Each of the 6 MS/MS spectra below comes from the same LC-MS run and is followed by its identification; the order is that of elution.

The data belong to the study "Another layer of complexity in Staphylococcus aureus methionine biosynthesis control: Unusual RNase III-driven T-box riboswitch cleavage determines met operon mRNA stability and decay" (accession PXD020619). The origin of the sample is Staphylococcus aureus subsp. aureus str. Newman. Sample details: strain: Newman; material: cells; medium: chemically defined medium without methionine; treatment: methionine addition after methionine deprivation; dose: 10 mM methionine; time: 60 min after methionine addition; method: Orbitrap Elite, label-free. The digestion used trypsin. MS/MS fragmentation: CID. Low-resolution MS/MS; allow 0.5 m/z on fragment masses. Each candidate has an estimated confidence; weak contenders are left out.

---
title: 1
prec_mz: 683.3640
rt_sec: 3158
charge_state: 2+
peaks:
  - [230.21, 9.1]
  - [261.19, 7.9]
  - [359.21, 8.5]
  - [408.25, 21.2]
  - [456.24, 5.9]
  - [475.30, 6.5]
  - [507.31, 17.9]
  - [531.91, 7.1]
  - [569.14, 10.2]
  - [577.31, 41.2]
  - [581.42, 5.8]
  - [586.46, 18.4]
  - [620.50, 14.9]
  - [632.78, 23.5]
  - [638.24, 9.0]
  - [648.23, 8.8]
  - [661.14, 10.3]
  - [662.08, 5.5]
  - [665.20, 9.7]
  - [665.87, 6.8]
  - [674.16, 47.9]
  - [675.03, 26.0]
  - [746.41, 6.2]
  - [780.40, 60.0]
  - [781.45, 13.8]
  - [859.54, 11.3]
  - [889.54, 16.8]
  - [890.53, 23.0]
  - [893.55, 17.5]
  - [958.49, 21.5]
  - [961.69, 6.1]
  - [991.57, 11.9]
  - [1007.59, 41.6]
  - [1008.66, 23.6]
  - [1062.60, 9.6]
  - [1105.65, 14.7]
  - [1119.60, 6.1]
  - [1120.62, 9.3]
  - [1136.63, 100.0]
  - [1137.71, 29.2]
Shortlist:
1. TKENIC(cam)IVFGGK (99%)
Protein: D-alanine--D-alanine ligase (ddl, A6QIS7)
Protein's organism: Staphylococcus aureus
Fragment matches: 230.21 [b2], 261.19 [y3], 359.21 [b3], 408.25 [y4], 456.24 [b4-NH3], 507.31 [y5], 569.14 [y10^2], 586.46 [b5], 620.50 [y6], 674.16 [prec-H2O^2], 746.41 [b6], 780.40 [y7], 781.45 [y7 13C], 859.54 [b7], 893.55 [y8], 958.49 [b8], 1007.59 [y9], 1008.66 [y9 13C], 1105.65 [b9], 1119.60 [y10-NH3], 1136.63 [y10], 1137.71 [y10 13C]

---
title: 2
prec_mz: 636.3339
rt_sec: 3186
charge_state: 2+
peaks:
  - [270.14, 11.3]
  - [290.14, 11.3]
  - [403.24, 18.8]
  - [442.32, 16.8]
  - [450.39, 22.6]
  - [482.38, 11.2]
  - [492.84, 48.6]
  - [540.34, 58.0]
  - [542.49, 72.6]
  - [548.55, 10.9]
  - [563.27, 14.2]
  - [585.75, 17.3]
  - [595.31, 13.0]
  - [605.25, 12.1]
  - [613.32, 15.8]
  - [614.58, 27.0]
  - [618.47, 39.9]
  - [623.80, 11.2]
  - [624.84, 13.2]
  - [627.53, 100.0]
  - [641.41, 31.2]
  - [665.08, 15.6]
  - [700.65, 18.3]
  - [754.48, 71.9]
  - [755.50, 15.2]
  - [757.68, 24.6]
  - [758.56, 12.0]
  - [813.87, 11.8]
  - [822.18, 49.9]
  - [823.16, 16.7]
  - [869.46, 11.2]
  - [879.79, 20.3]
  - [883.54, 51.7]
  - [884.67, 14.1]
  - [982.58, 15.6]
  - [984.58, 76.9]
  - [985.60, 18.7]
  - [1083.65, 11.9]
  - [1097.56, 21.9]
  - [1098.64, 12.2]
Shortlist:
1. TSVTELTHLDR (99%)
Protein: UDP-N-acetylglucosamine 1-carboxyvinyltransferase 1 (murA1, Q931H5)
Protein's organism: Staphylococcus aureus
Fragment matches: 270.14 [b3-H2O], 290.14 [y2], 403.24 [y3], 442.32 [y7^2], 492.84 [y8^2], 540.34 [y4], 542.49 [y9^2], 613.32 [b6-H2O], 627.53 [prec-H2O^2], 641.41 [y5], 754.48 [y6], 755.50 [y6 13C], 869.46 [b8], 883.54 [y7], 884.67 [y7 13C], 982.58 [b9], 984.58 [y8], 985.60 [y8 13C], 1083.65 [y9], 1097.56 [b10], 1098.64 [b10 13C]

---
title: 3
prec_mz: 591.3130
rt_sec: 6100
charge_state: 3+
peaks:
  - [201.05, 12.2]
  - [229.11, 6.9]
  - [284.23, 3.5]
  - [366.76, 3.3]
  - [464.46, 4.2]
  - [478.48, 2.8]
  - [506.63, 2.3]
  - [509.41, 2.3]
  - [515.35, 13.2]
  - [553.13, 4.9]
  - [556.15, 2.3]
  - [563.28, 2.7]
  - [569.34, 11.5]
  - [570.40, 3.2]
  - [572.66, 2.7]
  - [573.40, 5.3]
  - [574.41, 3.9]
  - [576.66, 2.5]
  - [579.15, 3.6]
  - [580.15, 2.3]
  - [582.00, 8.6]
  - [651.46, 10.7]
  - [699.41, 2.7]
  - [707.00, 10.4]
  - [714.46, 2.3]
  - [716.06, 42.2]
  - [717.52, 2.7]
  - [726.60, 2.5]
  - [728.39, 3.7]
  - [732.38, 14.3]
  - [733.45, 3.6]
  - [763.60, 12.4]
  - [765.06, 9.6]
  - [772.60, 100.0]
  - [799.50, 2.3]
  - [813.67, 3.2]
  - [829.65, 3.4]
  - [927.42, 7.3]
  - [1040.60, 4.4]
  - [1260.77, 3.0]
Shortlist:
1. DIIEDVNKIYGLDHK (99%)
Protein: Uncharacterized protein (NWMN_0948, A0A0H3KFN5)
Protein's organism: Staphylococcus aureus
Fragment matches: 201.05 [a2], 229.11 [b2], 284.23 [y2], 366.76 [y6^2], 464.46 [b8^2], 478.48 [y8-H2O^2], 515.35 [y13^3], 569.34 [y5], 570.40 [y5 13C], 651.46 [y11^2], 707.00 [y12-H2O^2], 714.46 [y6-H2O], 716.06 [y12^2], 732.38 [y6], 733.45 [y6 13C], 763.60 [y13-H2O^2], 772.60 [y13^2], 799.50 [b7], 813.67 [b14^2], 927.42 [b8], 1040.60 [b9], 1260.77 [b11]

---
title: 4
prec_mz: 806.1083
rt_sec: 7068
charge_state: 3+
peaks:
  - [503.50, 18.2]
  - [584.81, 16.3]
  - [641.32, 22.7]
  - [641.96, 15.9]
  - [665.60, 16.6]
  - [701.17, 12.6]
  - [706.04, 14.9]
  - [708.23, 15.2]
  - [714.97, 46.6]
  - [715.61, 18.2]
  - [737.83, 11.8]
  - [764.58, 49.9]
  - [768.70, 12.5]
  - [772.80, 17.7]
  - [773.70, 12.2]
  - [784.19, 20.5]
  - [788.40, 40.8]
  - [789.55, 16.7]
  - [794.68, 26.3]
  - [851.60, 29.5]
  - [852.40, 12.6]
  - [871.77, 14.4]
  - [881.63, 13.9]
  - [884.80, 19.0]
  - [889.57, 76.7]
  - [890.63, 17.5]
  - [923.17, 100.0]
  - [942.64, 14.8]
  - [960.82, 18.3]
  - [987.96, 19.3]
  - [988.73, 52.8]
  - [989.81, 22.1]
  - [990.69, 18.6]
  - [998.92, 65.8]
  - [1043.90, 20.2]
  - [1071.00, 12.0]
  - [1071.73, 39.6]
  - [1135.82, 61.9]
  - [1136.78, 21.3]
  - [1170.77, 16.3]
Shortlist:
1. IGDRVQLVGDDLFVTNTEILAK (90%)
Protein: Enolase (eno, A6QF85)
Protein's organism: Staphylococcus aureus
Fragment matches: 584.81 [b11^2], 641.32 [b12^2 or a6], 706.04 [b13-H2O^2], 714.97 [b13^2], 764.58 [b14^2], 768.70 [y14^2 or y21^3], 788.40 [y7], 789.55 [y7 13C], 881.63 [b8], 889.57 [y8], 890.63 [y8 13C], 988.73 [y9], 989.81 [y9 13C], 1043.90 [b19^2], 1135.82 [y10 or b21^2]

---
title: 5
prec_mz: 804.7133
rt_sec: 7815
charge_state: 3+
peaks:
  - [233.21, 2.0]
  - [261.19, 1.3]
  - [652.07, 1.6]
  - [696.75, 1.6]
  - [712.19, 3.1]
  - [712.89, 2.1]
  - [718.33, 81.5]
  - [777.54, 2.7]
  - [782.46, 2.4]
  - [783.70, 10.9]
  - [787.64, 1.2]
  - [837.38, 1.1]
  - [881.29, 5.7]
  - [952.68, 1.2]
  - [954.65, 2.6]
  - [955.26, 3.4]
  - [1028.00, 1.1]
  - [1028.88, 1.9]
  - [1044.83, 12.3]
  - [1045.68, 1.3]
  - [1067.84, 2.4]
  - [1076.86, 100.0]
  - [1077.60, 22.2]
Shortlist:
1. M(ox)LPM(ox)FSEELVNHAVSYLEDR (90%)
Protein: Type II NADH:quinone oxidoreductase (SAV0941, Q99VE0)
Protein's organism: Staphylococcus aureus
Fragment matches: 261.19 [b2], 712.19 [y18-H2O^3], 718.33 [y18^3], 782.46 [y6], 954.65 [y16^2], 1067.84 [y18-H2O^2], 1076.86 [y18^2]

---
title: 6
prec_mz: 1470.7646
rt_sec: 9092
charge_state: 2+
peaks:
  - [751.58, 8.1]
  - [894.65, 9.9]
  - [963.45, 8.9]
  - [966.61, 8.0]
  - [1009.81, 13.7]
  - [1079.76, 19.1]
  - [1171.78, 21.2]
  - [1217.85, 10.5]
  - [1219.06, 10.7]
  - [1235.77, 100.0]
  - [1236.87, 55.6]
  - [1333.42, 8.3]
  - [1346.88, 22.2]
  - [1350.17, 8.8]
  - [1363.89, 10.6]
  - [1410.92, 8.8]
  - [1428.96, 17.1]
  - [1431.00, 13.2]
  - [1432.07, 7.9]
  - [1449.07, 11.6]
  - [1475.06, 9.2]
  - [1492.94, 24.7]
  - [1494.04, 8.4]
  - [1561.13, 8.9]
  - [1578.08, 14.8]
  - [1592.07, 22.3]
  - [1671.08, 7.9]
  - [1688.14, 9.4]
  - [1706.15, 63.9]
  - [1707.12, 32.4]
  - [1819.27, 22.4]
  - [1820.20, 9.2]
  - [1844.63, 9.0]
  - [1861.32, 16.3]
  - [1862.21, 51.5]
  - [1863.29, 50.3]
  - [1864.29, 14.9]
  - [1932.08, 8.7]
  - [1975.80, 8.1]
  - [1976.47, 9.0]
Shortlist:
1. LGDLAPTLLDLLNVEQPEDM(ox)TGESLIK (90%)
Protein: 2,3-bisphosphoglycerate-independent phosphoglycerate mutase (gpmI, P64269)
Protein's organism: Staphylococcus aureus
Fragment matches: 894.65 [y8], 966.61 [y17^2], 1009.81 [b10], 1217.85 [b12-H2O or y11-H2O], 1235.77 [y11], 1236.87 [y11 13C], 1346.88 [y12-NH3], 1363.89 [y12], 1431.00 [b14-H2O], 1449.07 [b14], 1492.94 [y13], 1494.04 [y13 13C], 1561.13 [b15-NH3], 1578.08 [b15], 1592.07 [y14], 1688.14 [b16-H2O], 1706.15 [b16 or y15], 1819.27 [y16], 1820.20 [y16 13C], 1932.08 [y17]